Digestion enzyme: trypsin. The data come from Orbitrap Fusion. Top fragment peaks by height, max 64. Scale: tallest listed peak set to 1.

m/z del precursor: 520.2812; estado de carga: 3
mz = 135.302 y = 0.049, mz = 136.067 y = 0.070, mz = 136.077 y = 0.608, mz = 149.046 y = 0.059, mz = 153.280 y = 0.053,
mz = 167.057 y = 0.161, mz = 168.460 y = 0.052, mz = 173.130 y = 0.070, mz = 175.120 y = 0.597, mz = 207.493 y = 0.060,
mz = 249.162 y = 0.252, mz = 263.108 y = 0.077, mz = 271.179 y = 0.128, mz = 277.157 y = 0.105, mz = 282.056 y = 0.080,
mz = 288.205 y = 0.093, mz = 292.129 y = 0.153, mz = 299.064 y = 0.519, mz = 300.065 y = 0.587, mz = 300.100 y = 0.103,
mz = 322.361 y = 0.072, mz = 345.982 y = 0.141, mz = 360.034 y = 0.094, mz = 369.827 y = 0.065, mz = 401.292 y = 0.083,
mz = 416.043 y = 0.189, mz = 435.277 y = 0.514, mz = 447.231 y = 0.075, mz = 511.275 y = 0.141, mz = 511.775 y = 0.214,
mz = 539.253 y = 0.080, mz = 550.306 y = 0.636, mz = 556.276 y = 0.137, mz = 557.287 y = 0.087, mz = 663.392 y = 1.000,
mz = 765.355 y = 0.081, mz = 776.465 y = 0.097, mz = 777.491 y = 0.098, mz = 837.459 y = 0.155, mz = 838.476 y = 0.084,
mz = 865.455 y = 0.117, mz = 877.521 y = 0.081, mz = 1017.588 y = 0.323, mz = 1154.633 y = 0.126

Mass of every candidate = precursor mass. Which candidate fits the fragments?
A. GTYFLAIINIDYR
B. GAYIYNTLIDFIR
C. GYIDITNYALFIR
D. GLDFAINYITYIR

It is B, GAYIYNTLIDFIR. Matched b and y ions per candidate: 1 for A, 9 for B, 3 for C and 2 for D.

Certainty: 99%
Fragment annotation: 136.077 -> immonium Y | 175.120 -> y1 | 249.162 -> int. YI-CO | 271.179 -> y2-NH3 | 277.157 -> int. YI | 288.205 -> y2 | 292.129 -> b3 | 435.277 -> y3 | 550.306 -> y4 | 663.392 -> y5 | 765.355 -> b7-H2O | 776.465 -> y6 | 877.521 -> y7 | 1154.633 -> y9